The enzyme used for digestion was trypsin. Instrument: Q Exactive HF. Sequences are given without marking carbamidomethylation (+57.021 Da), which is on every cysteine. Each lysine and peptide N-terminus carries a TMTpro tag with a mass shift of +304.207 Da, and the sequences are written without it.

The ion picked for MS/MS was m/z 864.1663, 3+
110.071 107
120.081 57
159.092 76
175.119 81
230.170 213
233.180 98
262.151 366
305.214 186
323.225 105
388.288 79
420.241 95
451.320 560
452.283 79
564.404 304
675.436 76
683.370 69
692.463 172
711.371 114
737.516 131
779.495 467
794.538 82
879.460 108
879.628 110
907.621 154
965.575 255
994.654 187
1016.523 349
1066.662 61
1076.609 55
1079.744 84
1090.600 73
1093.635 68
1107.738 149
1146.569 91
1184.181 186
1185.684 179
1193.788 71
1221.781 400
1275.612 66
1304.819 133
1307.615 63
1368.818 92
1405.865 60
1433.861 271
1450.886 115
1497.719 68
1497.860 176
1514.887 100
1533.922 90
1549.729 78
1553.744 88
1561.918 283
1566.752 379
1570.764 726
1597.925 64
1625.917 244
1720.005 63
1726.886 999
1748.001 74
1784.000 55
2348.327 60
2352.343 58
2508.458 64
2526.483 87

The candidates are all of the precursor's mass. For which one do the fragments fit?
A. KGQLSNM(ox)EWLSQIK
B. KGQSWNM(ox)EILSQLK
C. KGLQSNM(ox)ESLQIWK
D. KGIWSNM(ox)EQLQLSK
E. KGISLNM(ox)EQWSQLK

Which one? E, KGISLNM(ox)EQWSQLK.

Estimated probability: 99%
Fragment matches:
  451.32 y1
  564.40 y2
  692.46 y3
  779.50 y4
  965.58 y5
  1093.64 y6
  737.52 b1
  794.54 b2
  907.62 b3
  994.65 b4
  1107.74 b5
  1221.78 b6
  1368.82 b7
  1497.86 b8
  1625.92 b9
  675.44 y3-NH3
  1076.61 y6-NH3
  1304.82 b7-CH4SO
  1433.86 b8-CH4SO
  1561.92 b9-CH4SO
  1748.00 b10-CH4SO
  879.63 a3
  1079.74 a5
  1193.79 a6
  1597.93 a9
  159.09 immonium W
  305.21 whole tag